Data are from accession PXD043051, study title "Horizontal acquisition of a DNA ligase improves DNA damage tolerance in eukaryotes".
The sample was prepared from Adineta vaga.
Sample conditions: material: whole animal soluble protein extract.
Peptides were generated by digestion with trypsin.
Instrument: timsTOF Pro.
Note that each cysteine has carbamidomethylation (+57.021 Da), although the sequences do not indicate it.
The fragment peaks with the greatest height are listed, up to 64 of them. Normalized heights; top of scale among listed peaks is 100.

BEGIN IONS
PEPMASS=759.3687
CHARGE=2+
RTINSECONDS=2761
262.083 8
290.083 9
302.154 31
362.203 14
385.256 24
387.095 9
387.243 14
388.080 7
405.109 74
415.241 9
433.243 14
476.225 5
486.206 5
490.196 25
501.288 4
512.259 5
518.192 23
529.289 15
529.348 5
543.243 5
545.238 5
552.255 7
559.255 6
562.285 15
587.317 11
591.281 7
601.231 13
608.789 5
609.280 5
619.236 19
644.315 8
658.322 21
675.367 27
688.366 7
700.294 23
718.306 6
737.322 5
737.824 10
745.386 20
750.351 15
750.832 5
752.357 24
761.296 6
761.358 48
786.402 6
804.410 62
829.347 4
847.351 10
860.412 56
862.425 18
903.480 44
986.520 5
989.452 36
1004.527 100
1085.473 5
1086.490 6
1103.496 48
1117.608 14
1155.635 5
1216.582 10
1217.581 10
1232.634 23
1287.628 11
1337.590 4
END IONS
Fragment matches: 302.154: b3; 385.256: y3; 387.243: a4; 415.241: b4; 501.288: a5; 512.259: b5-NH3; 529.289: b5; 543.243: y10-H2O(2+); 552.255: y10(2+); 587.317: y5; 608.789: y11(2+); 644.315: y12(2+); 658.322: b6; 688.366: y6; 745.386: y7; 860.412: y8; 989.452: y9; 1103.496: y10; 1216.582: y11; 1217.581: y11 isotope; 1287.628: y12
Candidates: {"VMAINEN[Deamidated]GTSDPLR": "99%"}
Chemical formula: C62H104N18O24S
Calculated mass: 1516.7192 Da
Precursor mass error: +2.4 ppm
Matched intensity: 33%
Bonds covered: 9 of 13
Stretches of unproven order: V1-M2, S10-D11, P12-R14